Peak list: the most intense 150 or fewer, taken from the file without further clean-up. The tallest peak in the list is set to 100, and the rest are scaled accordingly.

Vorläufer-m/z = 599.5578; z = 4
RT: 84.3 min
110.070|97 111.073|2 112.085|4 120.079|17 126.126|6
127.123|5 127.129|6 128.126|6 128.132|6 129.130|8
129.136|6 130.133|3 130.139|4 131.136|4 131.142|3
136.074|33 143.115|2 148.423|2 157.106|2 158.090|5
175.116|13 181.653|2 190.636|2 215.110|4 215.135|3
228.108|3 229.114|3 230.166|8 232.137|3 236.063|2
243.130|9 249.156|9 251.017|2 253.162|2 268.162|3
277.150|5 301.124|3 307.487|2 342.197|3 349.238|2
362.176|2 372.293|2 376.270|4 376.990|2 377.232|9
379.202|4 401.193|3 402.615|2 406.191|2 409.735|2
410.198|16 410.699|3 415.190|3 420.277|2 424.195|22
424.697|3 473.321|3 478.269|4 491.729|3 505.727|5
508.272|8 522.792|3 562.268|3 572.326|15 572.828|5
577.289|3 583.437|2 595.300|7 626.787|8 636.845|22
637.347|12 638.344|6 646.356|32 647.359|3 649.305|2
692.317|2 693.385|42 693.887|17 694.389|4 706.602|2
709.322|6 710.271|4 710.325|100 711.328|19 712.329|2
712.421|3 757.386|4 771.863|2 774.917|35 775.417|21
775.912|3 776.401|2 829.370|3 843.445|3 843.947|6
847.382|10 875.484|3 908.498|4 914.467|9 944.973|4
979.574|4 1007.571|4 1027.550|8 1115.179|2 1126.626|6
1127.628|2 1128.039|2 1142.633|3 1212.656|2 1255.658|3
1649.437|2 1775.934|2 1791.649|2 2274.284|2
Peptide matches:
  [+229.1629]-FMSDHYLEVLREPAVFGR	99%
Mods: a TMT 6/10/11-plex tag on the N-terminus
Elemental formula: C107[13C]4H168N27[15N]O29S
Precursor error: -14.0 ppm
Matched intensity: 85%
Bonds covered: 14 of 17
Observed mass: 2394.202 Da
Fragment matches: 110.07: H immonium, 111.07: H immonium isotope, 112.09: R-NH3 immonium, 120.08: F immonium, 126.13: tag reporter, 127.12: tag reporter, 127.13: tag reporter, 128.13: tag reporter, 128.13: tag reporter, 129.13: tag reporter, 129.14: tag reporter, 130.13: tag reporter, 130.14: tag reporter, 131.14: tag reporter, 131.14: tag reporter, 136.07: Y immonium, 157.11: y1-H2O, 158.09: y1-NH3, 175.12: y1, 215.11: y2-NH3, 215.14: internal LE-CO, 229.11: internal EV, 230.17: intact tag, 232.14: y2, 243.13: internal LE, 249.16: internal YL-CO, 268.16: internal PAV, 277.15: internal YL, 301.12: internal HY, 342.20: internal LEV, 349.24: a1, 362.18: y3-NH3, 377.23: b1, 379.20: y3, 406.19: internal YLE, 415.19: b5-H2O^2+, 424.20: b5^2+, 424.70: b5^2+ isotope, 478.27: y4, 505.73: b6^2+, 508.27: b2, 522.79: y9^2+, 562.27: b7^2+, 572.33: y10^2+, 572.83: y10^2+ isotope, 577.29: b3-H2O, 595.30: b3, 626.79: b8^2+, 636.85: y11^2+, 637.35: y11^2+ isotope, 646.36: y6, 647.36: y6 isotope, 692.32: b4-H2O, 693.39: y12^2+, 693.89: y12^2+ isotope, 694.39: y12^2+ 2nd isotope, 710.33: b4, 711.33: b4 isotope, 712.33: b4 2nd isotope, 757.39: y7-H2O, 774.92: y13^2+, 775.42: y13^2+ isotope, 829.37: b5-H2O, 843.45: y14^2+, 847.38: b5, 914.47: y8-NH3, 1027.55: y9-NH3, 1126.63: y10-NH3, 1127.63: y10-NH3 isotope, 1255.66: y11-NH3

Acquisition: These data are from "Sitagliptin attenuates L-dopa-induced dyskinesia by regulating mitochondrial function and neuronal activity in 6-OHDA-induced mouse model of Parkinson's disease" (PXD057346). The sample was sourced from Mus musculus. Recorded for this sample: run type: fraction series; material: striatum; mixed conditions: vehicle + L-dopa and sitagliptin + L-dopa; fraction: fraction 05. Digestion protease: trypsin. The instrument was Orbitrap Exploris 240, and the fragmentation method was HCD.